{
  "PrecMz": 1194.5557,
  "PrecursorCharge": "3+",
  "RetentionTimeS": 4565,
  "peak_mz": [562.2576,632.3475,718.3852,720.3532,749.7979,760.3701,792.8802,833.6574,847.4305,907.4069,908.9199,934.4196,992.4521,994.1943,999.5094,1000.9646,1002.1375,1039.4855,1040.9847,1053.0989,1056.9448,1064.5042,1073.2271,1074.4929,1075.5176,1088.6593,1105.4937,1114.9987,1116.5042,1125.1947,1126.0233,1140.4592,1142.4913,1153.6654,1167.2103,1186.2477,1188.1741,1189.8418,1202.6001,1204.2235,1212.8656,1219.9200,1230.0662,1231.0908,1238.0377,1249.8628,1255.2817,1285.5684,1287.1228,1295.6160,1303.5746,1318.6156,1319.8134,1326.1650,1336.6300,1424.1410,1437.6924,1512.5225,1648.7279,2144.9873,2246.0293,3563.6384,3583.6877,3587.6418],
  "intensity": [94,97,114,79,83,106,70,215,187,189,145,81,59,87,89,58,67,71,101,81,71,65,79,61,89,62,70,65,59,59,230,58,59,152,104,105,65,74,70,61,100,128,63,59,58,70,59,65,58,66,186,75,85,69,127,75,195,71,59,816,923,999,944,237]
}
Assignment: LQDYAQSTSQTLTPYAETM[Oxidation]SNQFLESTNQLR
P(correct): 60%
Neutral mass: 3580.645 Da
Annotated peaks: y(6) 718.3852; y(7) 847.4305; y(18) 2144.9873; y(19) 2246.0293; b(8) 907.4069; b(12) 1336.6300; b(13) 1437.6924; y(16)-NH3++ 934.4196; y(18)-NH3++ 1064.5042; y(19)-NH3++ 1114.9987; b(10)-NH3 1105.4937; b(12)-H2O 1318.6156

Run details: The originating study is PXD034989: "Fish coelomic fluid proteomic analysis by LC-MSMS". Digestion of the proteins employed trypsin. The spectra were recorded on timsTOF Pro.